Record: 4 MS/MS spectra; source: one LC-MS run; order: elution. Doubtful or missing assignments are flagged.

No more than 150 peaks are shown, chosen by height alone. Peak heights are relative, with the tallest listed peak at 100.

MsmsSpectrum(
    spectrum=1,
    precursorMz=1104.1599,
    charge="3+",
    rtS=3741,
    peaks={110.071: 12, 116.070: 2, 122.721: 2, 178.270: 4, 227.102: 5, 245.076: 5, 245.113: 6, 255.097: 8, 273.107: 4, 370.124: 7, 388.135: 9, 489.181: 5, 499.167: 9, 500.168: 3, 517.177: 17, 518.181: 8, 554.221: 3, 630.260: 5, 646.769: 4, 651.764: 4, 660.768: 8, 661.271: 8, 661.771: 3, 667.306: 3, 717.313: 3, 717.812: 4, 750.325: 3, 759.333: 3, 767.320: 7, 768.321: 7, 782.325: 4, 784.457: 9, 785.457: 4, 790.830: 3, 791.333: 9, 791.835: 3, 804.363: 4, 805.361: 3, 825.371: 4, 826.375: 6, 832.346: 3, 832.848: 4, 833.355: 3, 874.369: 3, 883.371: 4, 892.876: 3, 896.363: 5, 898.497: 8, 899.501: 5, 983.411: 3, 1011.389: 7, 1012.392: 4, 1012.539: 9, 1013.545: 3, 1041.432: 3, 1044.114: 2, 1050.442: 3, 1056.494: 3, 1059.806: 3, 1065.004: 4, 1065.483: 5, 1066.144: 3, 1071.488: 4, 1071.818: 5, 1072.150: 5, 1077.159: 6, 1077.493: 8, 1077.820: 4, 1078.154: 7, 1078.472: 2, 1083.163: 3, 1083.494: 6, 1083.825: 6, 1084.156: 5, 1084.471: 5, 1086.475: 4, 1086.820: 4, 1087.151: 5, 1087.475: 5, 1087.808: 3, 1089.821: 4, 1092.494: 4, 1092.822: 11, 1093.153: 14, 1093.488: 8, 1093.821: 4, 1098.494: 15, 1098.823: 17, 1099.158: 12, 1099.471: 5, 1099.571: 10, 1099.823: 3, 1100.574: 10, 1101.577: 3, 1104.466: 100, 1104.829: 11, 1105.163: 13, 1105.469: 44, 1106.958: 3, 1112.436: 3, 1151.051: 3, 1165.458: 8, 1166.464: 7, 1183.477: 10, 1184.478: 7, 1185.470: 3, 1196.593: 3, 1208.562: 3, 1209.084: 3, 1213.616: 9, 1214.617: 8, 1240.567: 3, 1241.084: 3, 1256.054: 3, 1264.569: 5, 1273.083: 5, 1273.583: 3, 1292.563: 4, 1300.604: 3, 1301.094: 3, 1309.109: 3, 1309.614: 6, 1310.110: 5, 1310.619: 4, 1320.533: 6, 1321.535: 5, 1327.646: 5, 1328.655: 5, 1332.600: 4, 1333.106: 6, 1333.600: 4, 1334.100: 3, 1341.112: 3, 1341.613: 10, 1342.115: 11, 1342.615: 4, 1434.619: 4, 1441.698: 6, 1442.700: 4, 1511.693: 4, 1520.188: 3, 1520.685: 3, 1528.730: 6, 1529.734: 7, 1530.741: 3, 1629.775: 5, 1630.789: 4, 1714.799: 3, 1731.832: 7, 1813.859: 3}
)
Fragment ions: none made
Peptide matches: none found
Measured neutral mass: 3309.458 Da

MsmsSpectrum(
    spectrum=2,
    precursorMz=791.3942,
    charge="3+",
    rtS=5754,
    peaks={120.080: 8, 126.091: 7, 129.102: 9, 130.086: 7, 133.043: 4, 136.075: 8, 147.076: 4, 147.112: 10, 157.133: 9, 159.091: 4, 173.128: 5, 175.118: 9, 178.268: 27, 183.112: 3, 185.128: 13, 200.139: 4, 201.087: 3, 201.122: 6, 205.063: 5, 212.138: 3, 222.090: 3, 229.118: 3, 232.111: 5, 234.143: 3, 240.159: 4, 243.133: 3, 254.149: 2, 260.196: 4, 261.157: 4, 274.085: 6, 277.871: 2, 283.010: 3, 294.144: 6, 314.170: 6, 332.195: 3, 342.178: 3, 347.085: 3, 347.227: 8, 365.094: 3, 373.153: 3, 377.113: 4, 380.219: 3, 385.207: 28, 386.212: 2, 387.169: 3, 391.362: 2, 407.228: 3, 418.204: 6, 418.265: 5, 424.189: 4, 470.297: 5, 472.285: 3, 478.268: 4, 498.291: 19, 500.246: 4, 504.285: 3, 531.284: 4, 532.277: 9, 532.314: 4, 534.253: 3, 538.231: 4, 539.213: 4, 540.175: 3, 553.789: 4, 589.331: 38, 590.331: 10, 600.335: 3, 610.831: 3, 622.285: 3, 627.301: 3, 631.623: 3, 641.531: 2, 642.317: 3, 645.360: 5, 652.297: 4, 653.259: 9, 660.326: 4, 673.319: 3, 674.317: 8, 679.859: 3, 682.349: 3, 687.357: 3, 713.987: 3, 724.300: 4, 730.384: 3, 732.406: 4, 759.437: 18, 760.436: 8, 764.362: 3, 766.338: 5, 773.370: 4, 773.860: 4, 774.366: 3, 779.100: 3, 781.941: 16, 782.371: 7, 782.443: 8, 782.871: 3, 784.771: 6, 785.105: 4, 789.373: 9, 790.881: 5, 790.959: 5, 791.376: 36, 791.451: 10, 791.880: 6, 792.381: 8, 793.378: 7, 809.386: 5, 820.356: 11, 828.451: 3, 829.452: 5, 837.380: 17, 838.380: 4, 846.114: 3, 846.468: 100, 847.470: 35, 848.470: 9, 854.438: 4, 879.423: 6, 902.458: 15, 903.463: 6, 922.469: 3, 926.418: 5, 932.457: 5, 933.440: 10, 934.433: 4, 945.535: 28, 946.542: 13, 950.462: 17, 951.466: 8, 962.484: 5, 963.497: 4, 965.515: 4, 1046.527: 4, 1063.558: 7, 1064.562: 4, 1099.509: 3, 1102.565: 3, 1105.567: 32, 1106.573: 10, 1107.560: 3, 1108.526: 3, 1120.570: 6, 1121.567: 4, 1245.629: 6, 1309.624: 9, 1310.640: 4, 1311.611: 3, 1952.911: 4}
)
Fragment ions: none made
Peptide matches: no reliable match
Measured neutral mass: 2371.161 Da

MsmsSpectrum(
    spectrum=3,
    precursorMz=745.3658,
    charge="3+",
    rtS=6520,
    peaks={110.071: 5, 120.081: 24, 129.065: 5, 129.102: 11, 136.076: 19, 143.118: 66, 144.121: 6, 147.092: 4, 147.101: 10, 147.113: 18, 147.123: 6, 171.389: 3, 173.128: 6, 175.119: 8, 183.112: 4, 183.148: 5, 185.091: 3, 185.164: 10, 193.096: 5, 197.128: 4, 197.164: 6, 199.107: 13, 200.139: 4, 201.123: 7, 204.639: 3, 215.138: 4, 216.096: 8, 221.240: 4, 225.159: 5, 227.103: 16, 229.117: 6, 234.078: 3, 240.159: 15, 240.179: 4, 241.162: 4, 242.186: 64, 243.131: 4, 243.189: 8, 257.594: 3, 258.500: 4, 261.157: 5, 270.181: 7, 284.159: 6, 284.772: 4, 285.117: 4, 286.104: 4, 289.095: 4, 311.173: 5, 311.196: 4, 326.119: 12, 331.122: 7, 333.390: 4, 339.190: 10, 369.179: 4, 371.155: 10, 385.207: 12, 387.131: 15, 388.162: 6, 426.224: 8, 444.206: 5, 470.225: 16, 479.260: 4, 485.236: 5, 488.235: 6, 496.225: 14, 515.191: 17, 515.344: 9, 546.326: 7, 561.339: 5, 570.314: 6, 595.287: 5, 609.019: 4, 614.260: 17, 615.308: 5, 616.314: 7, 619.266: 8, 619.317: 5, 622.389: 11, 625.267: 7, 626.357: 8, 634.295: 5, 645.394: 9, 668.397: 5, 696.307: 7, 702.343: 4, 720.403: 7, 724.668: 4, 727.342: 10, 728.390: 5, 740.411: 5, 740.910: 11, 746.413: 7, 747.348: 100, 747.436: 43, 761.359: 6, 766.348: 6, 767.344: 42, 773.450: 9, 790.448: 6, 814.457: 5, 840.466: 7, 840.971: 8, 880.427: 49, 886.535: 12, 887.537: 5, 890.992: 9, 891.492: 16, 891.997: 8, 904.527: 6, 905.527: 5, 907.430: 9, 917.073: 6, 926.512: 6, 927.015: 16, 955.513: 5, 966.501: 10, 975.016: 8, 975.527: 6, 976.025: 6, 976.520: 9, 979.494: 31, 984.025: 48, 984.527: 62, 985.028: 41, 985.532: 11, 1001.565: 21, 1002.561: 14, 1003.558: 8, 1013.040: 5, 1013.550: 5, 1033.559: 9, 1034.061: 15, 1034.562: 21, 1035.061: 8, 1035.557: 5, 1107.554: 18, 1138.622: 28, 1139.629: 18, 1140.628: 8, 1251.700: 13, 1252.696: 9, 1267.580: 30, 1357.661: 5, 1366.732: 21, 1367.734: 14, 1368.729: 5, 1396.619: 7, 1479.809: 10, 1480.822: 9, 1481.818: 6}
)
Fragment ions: none made
Peptide matches: unknown
Measured neutral mass: 2233.076 Da

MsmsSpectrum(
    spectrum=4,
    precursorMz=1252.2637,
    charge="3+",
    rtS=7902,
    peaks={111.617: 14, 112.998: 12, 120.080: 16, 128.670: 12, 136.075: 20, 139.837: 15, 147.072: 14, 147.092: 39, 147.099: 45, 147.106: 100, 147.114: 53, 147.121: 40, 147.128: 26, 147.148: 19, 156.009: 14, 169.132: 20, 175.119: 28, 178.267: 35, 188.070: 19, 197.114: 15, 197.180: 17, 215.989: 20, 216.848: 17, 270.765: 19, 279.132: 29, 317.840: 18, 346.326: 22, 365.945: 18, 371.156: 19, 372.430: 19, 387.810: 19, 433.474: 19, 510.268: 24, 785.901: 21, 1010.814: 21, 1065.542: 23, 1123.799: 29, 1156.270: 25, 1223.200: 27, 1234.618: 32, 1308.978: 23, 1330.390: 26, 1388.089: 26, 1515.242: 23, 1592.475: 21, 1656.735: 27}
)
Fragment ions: none made
Peptide matches: no reliable match
Measured neutral mass: 3753.769 Da

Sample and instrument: Organism: Saccharomyces cerevisiae. Crosslinking mass spectrometry of recombinant budding yeast proteins to map how the shugoshin Sgo1 binds the condensin subunit Ycg1. Full-length Sgo1 with the condensin holo-complex, and an Sgo1 fragment (350-590) with a Ycg1-Brn1 subcomplex, were crosslinked with BS3 or EDC and the crosslinked bands were digested and analysed. Recorded for this sample: material: recombinant Sgo1 (350-590) with Ycg1 (6-932, delta 499-555)-Brn1 (384-529); treatment: BS3 crosslinking; extract: gel band, trypsin digest. Proteolysis was carried out with trypsin. The instrument in this experiment was Orbitrap Fusion Lumos.